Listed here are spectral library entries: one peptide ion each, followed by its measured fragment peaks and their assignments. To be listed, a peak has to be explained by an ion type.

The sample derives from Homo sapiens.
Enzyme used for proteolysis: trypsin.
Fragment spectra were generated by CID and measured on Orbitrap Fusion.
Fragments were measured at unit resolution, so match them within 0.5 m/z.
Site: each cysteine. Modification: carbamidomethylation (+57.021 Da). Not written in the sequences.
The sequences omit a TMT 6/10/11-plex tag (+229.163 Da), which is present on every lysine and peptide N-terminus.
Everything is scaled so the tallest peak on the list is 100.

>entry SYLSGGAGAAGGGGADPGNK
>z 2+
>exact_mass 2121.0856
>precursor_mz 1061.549
#M/Z,RelativeIntensity,ion
376.22,3,y1
452.21,1,a2
480.21,1,b2
490.33,2,y2
593.21,2,b3
644.30,76,y4
645.16,5,y4 13C
680.33,2,b4
737.38,2,b5
759.36,1,y5
794.41,3,b6
865.48,3,b7
922.40,2,b8
944.40,1,y8
993.46,6,b9
1001.46,1,y9
1064.46,2,b10
1121.52,2,b11
1129.62,2,y11
1178.56,1,b12
1235.60,2,b13
1257.57,3,y13
1292.59,2,b14
1363.68,3,b15
1460.53,3,b16-H2O
1478.58,100,b16
1479.57,11,b16 13C
1529.62,4,y17
//
Estimated probability: 99%

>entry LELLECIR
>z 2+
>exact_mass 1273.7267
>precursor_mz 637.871
#M/Z,RelativeIntensity,ion
315.12,13,a1
343.14,26,b1
431.10,15,y3-NH3
444.27,15,a2
448.19,66,y3
472.27,65,b2
473.28,18,b2 13C
577.24,23,y4
585.29,41,b3
690.34,31,y5
691.49,17,y5 13C
698.37,51,b4
799.50,11,a5
803.39,82,y6
804.52,15,y6 13C
827.49,100,b5
828.54,16,b5 13C
932.47,72,y7
933.39,12,y7 13C
959.49,16,a6
987.49,53,b6
1100.57,26,b7
//
Estimated probability: 99%